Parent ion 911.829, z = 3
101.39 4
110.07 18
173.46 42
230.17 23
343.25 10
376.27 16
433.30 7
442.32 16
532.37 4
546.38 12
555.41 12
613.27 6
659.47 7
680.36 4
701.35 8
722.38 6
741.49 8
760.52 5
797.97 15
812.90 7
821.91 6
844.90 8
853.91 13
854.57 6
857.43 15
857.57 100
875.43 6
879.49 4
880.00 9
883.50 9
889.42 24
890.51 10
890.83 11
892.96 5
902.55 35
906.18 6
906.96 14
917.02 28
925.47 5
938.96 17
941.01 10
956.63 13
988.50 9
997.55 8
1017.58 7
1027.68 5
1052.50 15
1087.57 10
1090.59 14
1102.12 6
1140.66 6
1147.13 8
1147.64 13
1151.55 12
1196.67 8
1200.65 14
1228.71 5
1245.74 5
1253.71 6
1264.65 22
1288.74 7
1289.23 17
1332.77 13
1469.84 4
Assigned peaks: y_6 857.57; b_13^2 889.42; cleaved tag 230.17; b_9 1264.65; H immonium 110.07; b_14^2 938.96; y_1 376.27; b_7 1052.50; b_9-64 1200.65; b_12^2 853.91; y_7 956.63; y_10 1332.77; y_3 546.38; b_8 1151.55; y_14-17^2 890.51; b_8-64 1087.57; b_7-64 988.50; b_12-18^2 844.90; b_10^2 701.35; y_16-18^2 997.55; y_4 659.47; b_4 722.38; y_8 1027.68; y_5 760.52; y_9 1245.74; y_9-17 1228.71; y_11 1469.84
Likeliest peptide: [TMT6plex]-M[Oxidation]MITSQDVLHSW[Dioxidation]AVPTLGLK[TMT6plex] (0.65); or [TMT6plex]-MM[Oxidation]ITSQDVLHSW[Dioxidation]AVPTLGLK[TMT6plex] (0.20)
Organism: Homo sapiens
Neutral mass: 2732.465 Da

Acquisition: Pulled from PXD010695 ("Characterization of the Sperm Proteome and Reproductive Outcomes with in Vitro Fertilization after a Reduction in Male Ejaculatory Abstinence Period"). The sample originates from Homo sapiens. Conditions of this sample: material: sperm from semen; clinical group: normal. Proteins were proteolysed with trypsin. Which instrument and fragmentation? Orbitrap Fusion and HCD.